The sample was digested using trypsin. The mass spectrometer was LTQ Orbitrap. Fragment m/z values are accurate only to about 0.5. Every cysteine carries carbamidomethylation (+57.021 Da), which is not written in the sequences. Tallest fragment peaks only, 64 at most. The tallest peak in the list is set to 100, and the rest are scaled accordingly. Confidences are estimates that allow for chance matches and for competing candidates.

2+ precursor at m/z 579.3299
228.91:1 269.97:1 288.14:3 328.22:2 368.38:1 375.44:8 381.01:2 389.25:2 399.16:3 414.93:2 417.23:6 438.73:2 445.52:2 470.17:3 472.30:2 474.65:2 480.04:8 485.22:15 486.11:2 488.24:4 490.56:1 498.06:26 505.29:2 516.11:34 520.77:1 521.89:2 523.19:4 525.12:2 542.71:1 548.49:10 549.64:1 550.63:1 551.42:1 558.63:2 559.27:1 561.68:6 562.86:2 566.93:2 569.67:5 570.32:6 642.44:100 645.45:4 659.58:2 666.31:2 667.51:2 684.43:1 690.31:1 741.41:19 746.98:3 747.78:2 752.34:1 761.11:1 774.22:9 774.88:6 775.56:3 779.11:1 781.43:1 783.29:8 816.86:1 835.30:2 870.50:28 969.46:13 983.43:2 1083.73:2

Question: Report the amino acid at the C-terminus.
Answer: Residue: arginine (R).

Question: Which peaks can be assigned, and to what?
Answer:
375.44	y(3) +SLR
642.44	y(6) +PAV
741.41	y(7) +V
969.46	y(9) +VE
485.22	y(9)^2
417.23	b(4)
516.11	b(5) +V
783.29	b(8) +PAV
399.16	b(4)-H2O
498.06	b(5)-H2O
488.24	a(5)
870.50	y(8) or b(9)
570.32	prec-H2O^2

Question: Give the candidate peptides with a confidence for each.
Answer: TSVEVPAVSLR
Posterior probability: 99%

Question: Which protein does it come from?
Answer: Aspartic proteinase nepenthesin I (Os01g0140100, A0A8J8YNY0), residues 430 to 440.

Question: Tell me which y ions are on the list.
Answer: y3, y6, y7 and y9.